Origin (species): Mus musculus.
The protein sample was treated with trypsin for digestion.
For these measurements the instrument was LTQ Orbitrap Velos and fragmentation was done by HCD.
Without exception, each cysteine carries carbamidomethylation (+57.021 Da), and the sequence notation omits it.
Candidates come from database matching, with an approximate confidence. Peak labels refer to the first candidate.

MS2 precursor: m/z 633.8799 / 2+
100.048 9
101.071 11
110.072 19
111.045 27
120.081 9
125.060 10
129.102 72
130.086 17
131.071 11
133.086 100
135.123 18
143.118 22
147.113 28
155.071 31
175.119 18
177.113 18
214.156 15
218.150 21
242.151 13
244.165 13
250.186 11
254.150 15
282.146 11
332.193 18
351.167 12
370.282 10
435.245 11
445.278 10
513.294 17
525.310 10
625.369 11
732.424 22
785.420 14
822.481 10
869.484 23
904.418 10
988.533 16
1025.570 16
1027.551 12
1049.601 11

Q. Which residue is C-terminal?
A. Lysine (K)

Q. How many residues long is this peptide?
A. It has 12 residues.

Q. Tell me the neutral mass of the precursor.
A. Computed: 1265.745 Da. Method: (m/z − 1.00728) × 2.

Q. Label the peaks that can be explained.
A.
y1	147.11
y2	218.15
y3	332.19
y4	445.28
y7	732.42
y8	869.48
y8^2+	435.25
y10	1025.57
y10^2+	513.29
b8	822.48
b10	1049.60
b10^2+	525.31
y1-H2O	129.10
y1-NH3	130.09
precursor-NH3^2+	625.37
imm. H	110.07

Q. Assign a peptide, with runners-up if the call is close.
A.
#1 KLGVHSSILNAK [secure]

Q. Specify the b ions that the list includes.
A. b8 and b10.